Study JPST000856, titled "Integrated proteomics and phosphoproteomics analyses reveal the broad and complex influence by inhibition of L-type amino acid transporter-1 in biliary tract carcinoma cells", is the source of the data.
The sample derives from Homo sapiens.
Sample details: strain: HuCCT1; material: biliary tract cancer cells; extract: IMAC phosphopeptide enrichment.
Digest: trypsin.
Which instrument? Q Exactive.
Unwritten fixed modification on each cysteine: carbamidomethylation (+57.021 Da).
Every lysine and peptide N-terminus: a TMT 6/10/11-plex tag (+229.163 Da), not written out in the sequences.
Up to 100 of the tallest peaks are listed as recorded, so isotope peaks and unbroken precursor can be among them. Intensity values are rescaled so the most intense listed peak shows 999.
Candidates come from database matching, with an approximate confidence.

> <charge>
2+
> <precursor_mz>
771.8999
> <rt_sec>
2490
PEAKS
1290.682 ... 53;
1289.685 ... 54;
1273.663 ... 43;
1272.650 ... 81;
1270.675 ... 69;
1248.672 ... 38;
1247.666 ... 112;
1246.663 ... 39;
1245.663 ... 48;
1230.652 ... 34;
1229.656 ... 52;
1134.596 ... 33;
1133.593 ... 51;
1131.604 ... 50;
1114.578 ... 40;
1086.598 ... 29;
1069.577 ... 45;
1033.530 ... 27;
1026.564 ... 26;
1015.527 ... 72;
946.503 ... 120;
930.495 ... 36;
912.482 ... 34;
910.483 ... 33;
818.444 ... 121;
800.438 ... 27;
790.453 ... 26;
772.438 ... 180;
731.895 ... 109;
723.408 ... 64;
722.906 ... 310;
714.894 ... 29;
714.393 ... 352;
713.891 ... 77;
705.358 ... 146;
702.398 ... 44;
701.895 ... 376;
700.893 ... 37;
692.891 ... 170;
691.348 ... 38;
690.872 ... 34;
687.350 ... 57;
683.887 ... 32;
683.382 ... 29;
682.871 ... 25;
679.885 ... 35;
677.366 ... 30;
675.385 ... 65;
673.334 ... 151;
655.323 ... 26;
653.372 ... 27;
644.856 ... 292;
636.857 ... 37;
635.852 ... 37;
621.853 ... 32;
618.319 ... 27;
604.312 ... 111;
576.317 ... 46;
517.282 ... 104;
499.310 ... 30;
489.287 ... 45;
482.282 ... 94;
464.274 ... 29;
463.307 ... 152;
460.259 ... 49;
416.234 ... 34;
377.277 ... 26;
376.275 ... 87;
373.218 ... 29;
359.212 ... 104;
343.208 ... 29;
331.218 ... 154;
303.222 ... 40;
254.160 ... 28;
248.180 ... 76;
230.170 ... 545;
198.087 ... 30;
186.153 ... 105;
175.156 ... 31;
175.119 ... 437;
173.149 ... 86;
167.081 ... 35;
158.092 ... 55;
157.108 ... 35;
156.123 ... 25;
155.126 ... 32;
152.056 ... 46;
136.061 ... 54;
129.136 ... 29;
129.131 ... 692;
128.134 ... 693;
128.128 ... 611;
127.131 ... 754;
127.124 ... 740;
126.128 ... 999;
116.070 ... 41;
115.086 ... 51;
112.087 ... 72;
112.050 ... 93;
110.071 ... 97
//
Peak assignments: 112.087 imm(R-NH3), 126.128 tag reporter, 127.124 tag reporter, 127.131 tag reporter, 128.128 tag reporter, 128.134 tag reporter, 129.131 tag reporter, 129.136 tag reporter, 157.108 y1-H2O, 158.092 y1-NH3, 175.119 y1, 230.170 intact tag, 331.218 y2, 359.212 b1, 416.234 b2, 489.287 a3, 499.310 y4-H3PO4, 517.282 b3, 576.317 a4, 604.312 b4, 635.852 b10-H3PO4++, 677.366 a5, 687.350 b5-H2O, 705.358 b5, 722.906 parent-H3PO4++, 723.408 parent-H3PO4++ isotope, 790.453 a6, 800.438 b6-H2O, 818.444 b6, 946.503 b7, 1015.527 b8-H3PO4, 1086.598 y10-H3PO4
Interpretation: EGTSTLQS[+79.9663]VRR 90%
Modified residues: phosphorylation on S8 | Chemical formula: C57[13C]4H109N19[15N]O24P | Precursor mass error: +5.6 ppm | Explained intensity: 62% | Cleavages seen: 9 of 10 | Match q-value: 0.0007 | Protein: Sorting nexin-11 (SNX11, Q9Y5W9) | Position in protein: 239-249 | Observed mass: 1541.785 Da